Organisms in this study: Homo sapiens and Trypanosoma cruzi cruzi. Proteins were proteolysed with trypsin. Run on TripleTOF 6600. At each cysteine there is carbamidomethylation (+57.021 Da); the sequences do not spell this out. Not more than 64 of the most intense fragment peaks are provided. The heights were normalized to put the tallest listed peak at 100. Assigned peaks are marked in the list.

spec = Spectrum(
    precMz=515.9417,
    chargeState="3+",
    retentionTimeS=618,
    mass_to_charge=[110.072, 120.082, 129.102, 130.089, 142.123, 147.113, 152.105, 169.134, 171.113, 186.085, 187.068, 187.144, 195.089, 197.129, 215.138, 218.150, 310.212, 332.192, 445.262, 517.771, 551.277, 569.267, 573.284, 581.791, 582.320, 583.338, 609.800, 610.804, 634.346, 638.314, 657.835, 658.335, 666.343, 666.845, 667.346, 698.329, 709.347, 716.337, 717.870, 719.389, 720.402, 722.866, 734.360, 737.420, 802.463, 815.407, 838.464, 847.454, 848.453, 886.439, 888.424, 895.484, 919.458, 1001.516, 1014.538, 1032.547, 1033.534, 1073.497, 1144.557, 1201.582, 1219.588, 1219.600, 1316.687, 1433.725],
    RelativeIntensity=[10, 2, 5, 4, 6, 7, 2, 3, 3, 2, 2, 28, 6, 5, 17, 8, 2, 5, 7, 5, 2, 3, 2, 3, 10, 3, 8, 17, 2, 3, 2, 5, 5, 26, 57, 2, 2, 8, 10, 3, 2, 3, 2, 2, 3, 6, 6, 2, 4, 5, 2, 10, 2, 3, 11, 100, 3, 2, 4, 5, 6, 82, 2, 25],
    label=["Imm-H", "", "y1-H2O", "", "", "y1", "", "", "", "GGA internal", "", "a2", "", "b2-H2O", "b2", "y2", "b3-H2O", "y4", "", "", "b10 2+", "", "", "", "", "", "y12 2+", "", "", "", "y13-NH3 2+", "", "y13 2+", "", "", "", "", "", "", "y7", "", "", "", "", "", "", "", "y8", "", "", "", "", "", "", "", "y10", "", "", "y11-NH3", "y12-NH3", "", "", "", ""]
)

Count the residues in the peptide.
Residues: 15.

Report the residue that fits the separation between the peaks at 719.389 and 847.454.
Gap 128.065: glutamine (Q), residue mass 128.059.

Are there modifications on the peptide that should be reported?
No, none to report.

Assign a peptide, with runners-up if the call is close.
LTIGEGQQHHLGGAK
Match confidence: high, 99%
Likely interfering peptide: HGTVSSFVAK/2 at m/z 516.78, with b2 = 195.089 | b6 = 569.267 | b7 = 716.337 | y7 = 737.420 | b8 = 815.407 | y8 = 838.464 | b9 = 886.439 | y9 = 895.484